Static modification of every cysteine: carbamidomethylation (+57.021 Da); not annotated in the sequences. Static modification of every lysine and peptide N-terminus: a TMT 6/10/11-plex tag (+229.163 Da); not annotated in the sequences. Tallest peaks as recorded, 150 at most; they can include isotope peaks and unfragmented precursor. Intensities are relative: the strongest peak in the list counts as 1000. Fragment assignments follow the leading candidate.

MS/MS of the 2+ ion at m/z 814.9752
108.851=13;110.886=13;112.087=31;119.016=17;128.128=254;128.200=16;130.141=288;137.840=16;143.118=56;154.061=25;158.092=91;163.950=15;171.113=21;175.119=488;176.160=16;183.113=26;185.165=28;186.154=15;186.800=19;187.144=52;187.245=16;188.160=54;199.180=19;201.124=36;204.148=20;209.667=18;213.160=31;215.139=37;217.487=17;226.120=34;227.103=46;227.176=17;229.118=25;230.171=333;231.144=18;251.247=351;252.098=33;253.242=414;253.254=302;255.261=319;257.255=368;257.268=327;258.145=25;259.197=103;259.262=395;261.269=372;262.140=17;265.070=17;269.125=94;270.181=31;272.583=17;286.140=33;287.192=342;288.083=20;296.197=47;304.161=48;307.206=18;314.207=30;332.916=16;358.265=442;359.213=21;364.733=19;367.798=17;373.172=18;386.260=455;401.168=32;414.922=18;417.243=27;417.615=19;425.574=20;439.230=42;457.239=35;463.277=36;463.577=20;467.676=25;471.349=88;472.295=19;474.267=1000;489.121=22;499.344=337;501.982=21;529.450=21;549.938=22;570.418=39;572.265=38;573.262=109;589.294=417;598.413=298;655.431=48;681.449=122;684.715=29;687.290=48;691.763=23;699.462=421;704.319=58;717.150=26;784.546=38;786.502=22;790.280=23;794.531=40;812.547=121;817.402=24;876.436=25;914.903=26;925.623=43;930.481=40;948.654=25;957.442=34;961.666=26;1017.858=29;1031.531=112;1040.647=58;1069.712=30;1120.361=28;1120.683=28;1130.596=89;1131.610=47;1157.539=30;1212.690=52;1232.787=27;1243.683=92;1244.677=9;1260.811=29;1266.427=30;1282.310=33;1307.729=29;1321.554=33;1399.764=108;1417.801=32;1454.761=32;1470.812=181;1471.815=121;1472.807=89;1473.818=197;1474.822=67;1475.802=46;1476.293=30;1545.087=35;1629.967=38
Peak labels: y1 +R 175.119, y2 +E 304.161, y3 +I 417.243, y4 +G 474.267, y5 +D 589.294, y6 +D 704.319, y7 +L 817.402, y8 +I 930.481, y9 +T 1031.531, y10 +V 1130.596, y11 +I 1243.683, b1 +G 287.192, b2 +V 386.260, b3 +I 499.344, b4 +V 598.413, b5 +T 699.462, b6 +I 812.547, b7 +L 925.623, b8 +D 1040.647, b10 +DG 1212.690, y1-NH3 158.092, y4-NH3 457.239, y5-NH3 572.265, y6-NH3 687.290, b5-H2O 681.449, b6-H2O 794.531, a1 259.197, a2 358.265, a3 471.349, a4 570.418, a6 784.546, int(GI-CO) 143.118, int(GI) 171.113, int(VT-H2O) 183.113, int(VI-CO) 185.165, int(TI-CO) 187.144, int(IL-CO) 199.180, int(VT) 201.124, int(VI) 213.160, int(TI) 215.139, int(IL) 227.176, int(LD) 229.118, int(DGI) 286.140, int(DDG) 288.083, int(IVT-H2O) 296.197, int(IVT) 314.207, int(LDDG) 401.168, R-NH3 immonium 112.087, intact tag 230.171, reporter ion 128.128, reporter ion 130.141, y11 isotope 1244.677
ID: GVIVTILDDGIER
P(correct): 0.99
Elemental formula: C69[13C]4H126N17[15N]O23; Theoretical neutral mass: 1627.9348 Da; Bonds covered: 12 of 12; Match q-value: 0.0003; Species: Mytilus galloprovincialis

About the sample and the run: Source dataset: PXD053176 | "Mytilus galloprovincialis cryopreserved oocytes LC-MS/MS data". Taxon: Mytilus galloprovincialis. The sample: material: oocytes; multiplexed conditions: seawater control, DMSO 1.5 M, ethylene glycol 1.5 M, each cryoprotectant with flash freezing or monitored slow freezing; fraction: 4. Cleaved with trypsin. Mass spectrometer used: LTQ Orbitrap Elite.